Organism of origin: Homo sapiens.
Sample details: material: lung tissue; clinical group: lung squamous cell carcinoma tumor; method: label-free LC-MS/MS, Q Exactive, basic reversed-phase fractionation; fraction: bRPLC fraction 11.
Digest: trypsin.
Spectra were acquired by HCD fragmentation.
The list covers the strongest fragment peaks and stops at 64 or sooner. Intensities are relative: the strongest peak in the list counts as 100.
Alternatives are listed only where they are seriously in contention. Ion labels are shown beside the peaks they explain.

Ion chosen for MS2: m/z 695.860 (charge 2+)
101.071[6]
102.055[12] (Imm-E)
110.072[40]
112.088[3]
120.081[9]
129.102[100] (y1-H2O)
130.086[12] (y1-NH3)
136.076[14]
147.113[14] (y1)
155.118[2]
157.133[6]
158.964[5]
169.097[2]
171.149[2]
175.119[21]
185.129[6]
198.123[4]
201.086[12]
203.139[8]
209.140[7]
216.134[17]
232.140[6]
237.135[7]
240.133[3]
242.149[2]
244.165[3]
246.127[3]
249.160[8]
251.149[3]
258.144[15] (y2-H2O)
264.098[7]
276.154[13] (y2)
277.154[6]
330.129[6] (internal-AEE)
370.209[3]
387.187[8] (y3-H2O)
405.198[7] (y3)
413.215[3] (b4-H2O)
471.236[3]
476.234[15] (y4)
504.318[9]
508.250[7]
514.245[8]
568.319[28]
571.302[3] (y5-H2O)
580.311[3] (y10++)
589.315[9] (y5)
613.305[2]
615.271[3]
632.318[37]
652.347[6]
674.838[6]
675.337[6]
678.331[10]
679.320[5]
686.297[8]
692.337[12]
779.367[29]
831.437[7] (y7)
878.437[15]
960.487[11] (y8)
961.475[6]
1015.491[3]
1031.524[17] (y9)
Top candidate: (+43.01)-TSKAEELLAEEK (99%)
Calculated monoisotopic mass: 1389.6987 Da
Intensity explained: 38%
Bonds covered: 9 of 11
Source protein: Dynamin-1-like protein (DNM1L, O00429)
Protein positions: 595-606
Organism: Homo sapiens
Neutral mass: 1389.705 Da
Order taken from the database: T1-S2, E6-L7